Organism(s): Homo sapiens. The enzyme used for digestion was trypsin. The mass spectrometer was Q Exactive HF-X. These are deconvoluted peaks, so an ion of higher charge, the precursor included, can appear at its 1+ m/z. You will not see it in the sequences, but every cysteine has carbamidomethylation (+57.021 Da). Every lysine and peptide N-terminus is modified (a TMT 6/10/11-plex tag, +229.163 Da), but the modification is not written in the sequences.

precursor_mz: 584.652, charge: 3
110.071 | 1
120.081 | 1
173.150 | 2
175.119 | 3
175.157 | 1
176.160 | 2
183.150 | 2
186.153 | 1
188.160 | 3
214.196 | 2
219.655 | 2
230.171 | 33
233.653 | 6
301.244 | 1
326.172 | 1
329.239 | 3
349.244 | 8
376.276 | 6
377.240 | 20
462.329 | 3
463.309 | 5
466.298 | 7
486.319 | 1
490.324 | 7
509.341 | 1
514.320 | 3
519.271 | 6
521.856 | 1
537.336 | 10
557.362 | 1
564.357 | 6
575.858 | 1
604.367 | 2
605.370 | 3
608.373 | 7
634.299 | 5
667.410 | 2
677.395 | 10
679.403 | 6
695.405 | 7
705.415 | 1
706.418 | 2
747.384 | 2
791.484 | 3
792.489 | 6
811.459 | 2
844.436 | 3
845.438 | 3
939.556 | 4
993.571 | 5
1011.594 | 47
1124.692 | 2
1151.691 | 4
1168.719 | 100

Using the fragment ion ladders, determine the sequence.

At charge 3+, a precursor m/z of 584.652 gives a neutral mass of 1750.934 Da.

The y ions, taken from the C-terminus, build up from water plus a proton (19.018):
y1 175.119: +156.101 = R
y(n) 519.271: +344.152 = a gap (residues unknown)
y(n) 634.299: +115.028 = D
y(n) 747.384: +113.085 = L/I
y(n) 844.436: +97.052 = P
Subtract the last y ion from the whole peptide (MH+): 907.51 = a gap (residues unknown)

b ions read from the N-terminal end; the starting point is a proton (1.007):
b1 329.239: +328.232 = V with the terminal +229.16
b2 466.298: +137.059 = H
b3 537.336: +71.038 = A
b4 608.373: +71.037 = A
b5 695.405: +87.032 = S

Across the two ladders, b 695.405 to the complement of y 844.436: 213.11 = tentatively G + R, or N + V, order unknown

Sequence with mass gaps: VHAAS{213.11}PLD{344.152}R. Leu and Ile weigh the same, so both are written L.

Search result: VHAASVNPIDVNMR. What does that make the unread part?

VN accounts for the 213.11 gap (calc. 213.111).
VNM accounts for the 344.152 gap (calc. 344.152).
Whole peptide: calculated 1750.935 Da, measured 1750.934.

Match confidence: very high
Marked peaks: 110.071 (immonium H); 175.119 (y1); 230.171 (tag ion); 233.653 (b2(2+)); 301.244 (a1); 329.239 (b1); 466.298 (b2); 509.341 (a3); 519.271 (y4); 537.336 (b3); 608.373 (b4); 634.299 (y5); 667.410 (a5); 677.395 (b5-H2O); 695.405 (b5); 747.384 (y6); 844.436 (y7)